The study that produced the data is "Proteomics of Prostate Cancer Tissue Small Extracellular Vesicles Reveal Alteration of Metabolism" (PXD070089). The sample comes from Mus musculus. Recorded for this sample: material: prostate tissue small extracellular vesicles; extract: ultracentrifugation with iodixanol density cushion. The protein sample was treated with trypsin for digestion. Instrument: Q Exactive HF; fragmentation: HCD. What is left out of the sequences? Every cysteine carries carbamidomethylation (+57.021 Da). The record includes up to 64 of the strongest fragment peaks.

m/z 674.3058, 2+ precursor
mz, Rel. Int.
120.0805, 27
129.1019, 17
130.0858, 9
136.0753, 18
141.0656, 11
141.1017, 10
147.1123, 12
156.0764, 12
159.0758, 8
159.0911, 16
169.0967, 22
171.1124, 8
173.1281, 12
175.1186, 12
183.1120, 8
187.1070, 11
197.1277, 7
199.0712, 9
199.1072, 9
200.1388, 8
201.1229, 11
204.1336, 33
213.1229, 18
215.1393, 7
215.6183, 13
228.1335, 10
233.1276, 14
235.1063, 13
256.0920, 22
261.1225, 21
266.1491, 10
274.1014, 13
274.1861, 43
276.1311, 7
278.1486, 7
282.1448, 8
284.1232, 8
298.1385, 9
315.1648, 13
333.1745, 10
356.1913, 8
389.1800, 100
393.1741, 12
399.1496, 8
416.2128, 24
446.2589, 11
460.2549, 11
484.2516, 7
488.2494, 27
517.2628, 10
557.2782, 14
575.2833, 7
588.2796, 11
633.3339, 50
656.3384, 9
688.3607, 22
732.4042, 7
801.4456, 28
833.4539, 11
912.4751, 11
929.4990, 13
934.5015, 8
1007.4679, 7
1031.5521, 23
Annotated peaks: 147.1123: y1, 204.1336: y2, 416.2128: y4, 517.2628: y5, 1007.4679: y9, 588.2796: y11++, 129.1019: y1-H2O, 130.0858: y1-NH3, 187.1070: y2-NH3, 120.0805: immonium F
Top hit: GDPADDFLTPDGK [fairly high, 90%]
Modifications: none; Theoretical neutral mass: 1346.5990 Da; Precursor mass error: -1.5 ppm; Share of listed intensity explained: 17%; Backbone bonds with an ion: 6 of 12; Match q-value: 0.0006; Taxon: Mus musculus; Neutral mass: 1346.597 Da; Termini: one end was not made by the enzyme